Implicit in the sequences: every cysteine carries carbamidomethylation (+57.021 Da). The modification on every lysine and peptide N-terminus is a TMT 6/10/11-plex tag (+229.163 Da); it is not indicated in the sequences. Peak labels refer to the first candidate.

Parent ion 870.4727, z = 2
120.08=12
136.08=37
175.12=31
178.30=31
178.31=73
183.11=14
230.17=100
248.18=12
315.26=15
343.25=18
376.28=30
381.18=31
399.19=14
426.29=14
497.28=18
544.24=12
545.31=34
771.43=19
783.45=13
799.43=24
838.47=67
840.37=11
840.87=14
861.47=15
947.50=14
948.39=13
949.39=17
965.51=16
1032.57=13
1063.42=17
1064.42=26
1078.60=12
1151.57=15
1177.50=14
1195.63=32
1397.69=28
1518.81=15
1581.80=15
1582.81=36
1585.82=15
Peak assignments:
136.08 imm(Y)
175.12 y1
230.17 whole tag
315.26 a1
343.25 b1
545.31 b3
861.47 precursor-H2O²⁺
947.50 b7-H2O
965.51 b7
1032.57 y10
1078.60 b8
1195.63 y11
1397.69 y13
Putative IDs:
- LSDYGLSIVSEATR (prob. 90%)
Modifications: only the fixed ones
Formula: C73[13C]4H127N18[15N]O26
Mass error: +0.2 ppm
Intensity explained: 38%
Cleavages seen: 6 of 13
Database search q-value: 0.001
Measured neutral mass: 1738.931 Da

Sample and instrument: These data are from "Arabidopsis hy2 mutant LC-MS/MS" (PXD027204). Taxon: Arabidopsis thaliana. The study asks how the phytochromobilin synthase gene HY2 takes part in the salt stress response of Arabidopsis. Seedlings of wild type (Col-4) and the hy2 mutant were treated with 200 mM NaCl or water (mock) for 5 h. Proteins were compared by TMT6-labelled quantitative proteomics with peptide pre-fractionation. Sample details: strain: Col-4; material: seedlings; genotype: wild type; medium: half-strength Murashige and Skoog, 1% sucrose, agar; fraction: 5. Digestion protease: trypsin. Instrument and fragmentation method: Orbitrap Fusion Lumos, HCD.